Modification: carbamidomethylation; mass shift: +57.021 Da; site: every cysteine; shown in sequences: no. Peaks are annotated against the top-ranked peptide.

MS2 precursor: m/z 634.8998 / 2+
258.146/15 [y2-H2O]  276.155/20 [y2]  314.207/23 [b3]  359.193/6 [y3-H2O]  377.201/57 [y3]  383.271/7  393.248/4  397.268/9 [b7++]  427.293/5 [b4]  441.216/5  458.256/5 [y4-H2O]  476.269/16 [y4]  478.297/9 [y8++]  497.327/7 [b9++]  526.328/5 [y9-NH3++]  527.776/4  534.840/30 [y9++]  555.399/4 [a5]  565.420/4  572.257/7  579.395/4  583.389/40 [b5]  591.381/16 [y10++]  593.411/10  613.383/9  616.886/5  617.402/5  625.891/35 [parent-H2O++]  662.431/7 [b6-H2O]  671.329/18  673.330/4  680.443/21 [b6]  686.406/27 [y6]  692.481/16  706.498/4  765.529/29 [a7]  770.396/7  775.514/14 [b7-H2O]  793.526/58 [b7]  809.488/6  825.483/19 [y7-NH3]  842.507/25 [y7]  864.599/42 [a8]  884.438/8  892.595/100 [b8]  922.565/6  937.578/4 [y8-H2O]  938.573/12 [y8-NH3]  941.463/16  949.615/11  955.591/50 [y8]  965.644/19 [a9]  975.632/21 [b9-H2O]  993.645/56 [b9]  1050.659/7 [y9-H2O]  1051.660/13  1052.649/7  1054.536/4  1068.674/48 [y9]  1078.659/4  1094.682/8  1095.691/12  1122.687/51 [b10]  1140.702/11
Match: SIIIRPIVTEK
Confidence in the match: high, 99%
Runners-up: none found
Modifications: none | Chemical formula: C58H105N15O16 | Monoisotopic mass: 1267.7864 Da | Precursor neutral mass: 1267.785 Da | Residues whose order the peaks leave open: none
Probable second peptide in the scan: LTIGNVVMHER/2 at m/z 634.84, with y3 441.216, y4 572.257, y5 671.329, y6 770.396, y7 884.438, y8 941.463, y9 1054.536

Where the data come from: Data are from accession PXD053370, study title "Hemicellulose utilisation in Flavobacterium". Sample from Flavobacterium sp. F52. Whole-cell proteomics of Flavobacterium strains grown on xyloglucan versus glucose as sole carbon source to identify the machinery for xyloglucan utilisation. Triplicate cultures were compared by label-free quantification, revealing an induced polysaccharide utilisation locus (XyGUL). Conditions of this sample: strain: DSM2064 (UW101); material: whole cells; medium: minimal A medium with xyloglucan. Enzyme used for proteolysis: trypsin. Instrument used: Orbitrap Fusion.